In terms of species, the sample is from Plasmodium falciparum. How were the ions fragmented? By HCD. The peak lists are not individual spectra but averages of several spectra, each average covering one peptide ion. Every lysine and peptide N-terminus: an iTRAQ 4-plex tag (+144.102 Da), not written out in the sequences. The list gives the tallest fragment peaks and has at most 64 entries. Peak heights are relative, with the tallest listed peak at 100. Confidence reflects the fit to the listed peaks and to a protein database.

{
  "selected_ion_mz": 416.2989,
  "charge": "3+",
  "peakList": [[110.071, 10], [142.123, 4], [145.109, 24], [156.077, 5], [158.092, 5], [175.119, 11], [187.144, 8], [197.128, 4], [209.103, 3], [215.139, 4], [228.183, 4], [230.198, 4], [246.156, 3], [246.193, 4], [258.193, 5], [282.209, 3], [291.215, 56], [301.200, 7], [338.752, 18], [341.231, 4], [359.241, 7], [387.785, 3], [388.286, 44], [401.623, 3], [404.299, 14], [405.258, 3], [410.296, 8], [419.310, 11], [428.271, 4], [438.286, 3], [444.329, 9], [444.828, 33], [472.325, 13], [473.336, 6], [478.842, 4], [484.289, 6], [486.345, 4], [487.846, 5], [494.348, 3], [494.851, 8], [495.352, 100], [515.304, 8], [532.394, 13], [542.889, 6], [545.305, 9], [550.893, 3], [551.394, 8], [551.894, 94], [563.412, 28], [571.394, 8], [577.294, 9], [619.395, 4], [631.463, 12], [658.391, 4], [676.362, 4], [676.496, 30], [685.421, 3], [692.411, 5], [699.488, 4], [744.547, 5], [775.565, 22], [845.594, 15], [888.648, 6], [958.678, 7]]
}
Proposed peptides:
  ITIVLKK - secure
PTMs: only the fixed ones
Calculated monoisotopic mass: 1245.8750 Da
Explained intensity: 58%
Protein: Endonuclease ALBA3 (ALBA3, Q8IJX8)
Position in protein: 94-100
Taxon: Plasmodium falciparum
Stretches of unproven order: none
Annotation:
495.352 y6^2+
291.215 y1
388.286 y4^2+
444.828 y5^2+
676.496 y3
563.412 y2
145.109 whole tag
775.565 y4
338.752 y3^2+
472.325 b3
444.329 a3
187.144 int. TI-CO
571.394 b4
410.296 p-H2O^3+
359.241 b2
473.336 b3 13C
888.648 y5
258.193 b1
486.345 y6-H2O^2+
478.842 b6^2+
197.128 int. TI-H2O
341.231 b2-H2O
230.198 a1
215.139 int. TI
282.209 y2^2+